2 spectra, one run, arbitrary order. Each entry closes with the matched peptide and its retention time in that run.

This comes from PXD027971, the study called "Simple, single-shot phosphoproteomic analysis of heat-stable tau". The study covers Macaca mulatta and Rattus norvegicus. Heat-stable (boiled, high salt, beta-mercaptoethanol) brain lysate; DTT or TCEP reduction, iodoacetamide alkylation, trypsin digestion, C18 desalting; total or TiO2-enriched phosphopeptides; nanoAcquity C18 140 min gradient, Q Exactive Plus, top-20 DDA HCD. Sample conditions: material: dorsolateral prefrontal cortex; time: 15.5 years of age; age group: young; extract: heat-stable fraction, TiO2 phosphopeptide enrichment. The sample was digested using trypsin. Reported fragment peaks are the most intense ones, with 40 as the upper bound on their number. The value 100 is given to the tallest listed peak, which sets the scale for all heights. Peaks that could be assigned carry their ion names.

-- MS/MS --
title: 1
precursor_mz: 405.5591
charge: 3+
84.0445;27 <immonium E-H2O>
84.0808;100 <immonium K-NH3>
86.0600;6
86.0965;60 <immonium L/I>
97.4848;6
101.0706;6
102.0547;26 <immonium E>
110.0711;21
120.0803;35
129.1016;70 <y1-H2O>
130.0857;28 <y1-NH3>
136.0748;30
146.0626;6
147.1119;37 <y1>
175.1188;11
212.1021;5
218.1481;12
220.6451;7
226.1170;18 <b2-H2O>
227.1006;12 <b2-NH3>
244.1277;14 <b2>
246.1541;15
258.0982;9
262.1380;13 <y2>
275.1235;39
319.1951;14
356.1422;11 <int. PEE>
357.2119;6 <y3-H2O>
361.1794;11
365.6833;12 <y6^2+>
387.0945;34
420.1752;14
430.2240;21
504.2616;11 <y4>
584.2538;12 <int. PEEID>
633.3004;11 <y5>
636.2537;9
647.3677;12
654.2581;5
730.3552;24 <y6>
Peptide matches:
#1 KDKIPEEIDK | 99%
tR = 97.1 min

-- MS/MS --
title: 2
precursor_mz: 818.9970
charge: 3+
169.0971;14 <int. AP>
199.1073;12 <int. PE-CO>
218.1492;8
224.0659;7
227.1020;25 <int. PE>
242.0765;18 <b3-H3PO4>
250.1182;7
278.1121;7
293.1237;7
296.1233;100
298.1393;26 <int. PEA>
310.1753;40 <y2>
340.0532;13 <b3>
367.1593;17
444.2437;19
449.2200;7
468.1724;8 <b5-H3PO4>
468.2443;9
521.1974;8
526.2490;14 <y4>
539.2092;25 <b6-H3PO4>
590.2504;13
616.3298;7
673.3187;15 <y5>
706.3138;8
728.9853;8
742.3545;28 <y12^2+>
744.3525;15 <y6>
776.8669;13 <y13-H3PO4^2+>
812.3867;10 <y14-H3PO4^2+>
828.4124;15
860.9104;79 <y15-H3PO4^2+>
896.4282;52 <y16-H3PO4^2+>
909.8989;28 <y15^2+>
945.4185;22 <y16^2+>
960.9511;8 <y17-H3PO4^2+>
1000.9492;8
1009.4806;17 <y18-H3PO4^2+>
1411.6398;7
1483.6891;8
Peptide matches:
#1 DGS(+79.97)PEAPAS(+79.97)PEREEVAFSEYK | 99%
tR = 101.8 min